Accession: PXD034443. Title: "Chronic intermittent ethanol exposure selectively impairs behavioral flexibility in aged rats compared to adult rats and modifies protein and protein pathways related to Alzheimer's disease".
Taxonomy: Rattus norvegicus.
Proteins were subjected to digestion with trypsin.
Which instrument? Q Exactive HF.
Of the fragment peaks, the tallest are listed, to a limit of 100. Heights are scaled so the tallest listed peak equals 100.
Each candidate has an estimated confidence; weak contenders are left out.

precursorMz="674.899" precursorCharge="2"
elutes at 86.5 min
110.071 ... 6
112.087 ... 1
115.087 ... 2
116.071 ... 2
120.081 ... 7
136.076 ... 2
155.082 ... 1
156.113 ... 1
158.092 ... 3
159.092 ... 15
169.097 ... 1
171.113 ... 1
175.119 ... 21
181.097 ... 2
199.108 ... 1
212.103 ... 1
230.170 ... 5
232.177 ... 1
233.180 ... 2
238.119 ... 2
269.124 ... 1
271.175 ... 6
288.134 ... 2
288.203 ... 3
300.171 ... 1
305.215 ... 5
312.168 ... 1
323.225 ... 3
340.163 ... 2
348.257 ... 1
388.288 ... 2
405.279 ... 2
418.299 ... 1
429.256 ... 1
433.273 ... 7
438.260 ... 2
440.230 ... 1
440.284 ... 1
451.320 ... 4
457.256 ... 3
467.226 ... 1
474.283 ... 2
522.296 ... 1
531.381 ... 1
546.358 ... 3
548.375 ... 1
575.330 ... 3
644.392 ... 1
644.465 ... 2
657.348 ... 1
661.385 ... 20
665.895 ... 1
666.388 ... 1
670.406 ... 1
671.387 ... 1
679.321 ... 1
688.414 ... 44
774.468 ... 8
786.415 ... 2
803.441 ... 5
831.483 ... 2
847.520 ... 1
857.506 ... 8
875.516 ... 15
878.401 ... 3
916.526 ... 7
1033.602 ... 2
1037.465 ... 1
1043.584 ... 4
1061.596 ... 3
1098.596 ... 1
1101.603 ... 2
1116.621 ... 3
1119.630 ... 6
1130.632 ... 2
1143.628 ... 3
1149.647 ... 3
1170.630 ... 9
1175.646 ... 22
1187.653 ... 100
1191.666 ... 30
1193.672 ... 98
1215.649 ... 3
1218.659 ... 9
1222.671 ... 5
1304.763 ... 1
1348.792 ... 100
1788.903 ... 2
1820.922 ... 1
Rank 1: (+304.21)-QLDLTWLR (very strong)
Modifications: a TMTpro tag on the N-terminus | Elemental formula: C56[13C]7H102N14[15N]2O16 | Monoisotopic mass: 1347.7835 Da | Explained intensity: 44% | Backbone bonds with an ion: 7 of 7 | Protein match: Adhesion G protein-coupled receptor B2 (Adgrb2, D3ZN99) | Protein positions: 1327-1334 | Residues the ladder does not order: none
Explained peaks: 1348.792 is p; 688.414 is y5; 175.119 is y1; 661.385 is b3; 159.092 is Imm-W; 875.516 is b5; 857.506 is b5-H2O; 774.468 is b4; 433.273 is b1; 916.526 is y7; 271.175 is y2-NH3; 305.215 is tag ion; 803.441 is y6; 1043.584 is b6-H2O; 457.256 is y3-NH3; 158.092 is y1-NH3; 1061.596 is b6; 546.358 is b2; 288.203 is y2; 575.330 is y4; 786.415 is y6-NH3; 474.283 is y3; 1033.602 is a6; 405.279 is a1; 665.895 is p-H2O^2; 670.406 is y5-H2O; 112.087 is Imm-R-NH3; 666.388 is p-NH3^2; 671.387 is y5-NH3; 847.520 is a5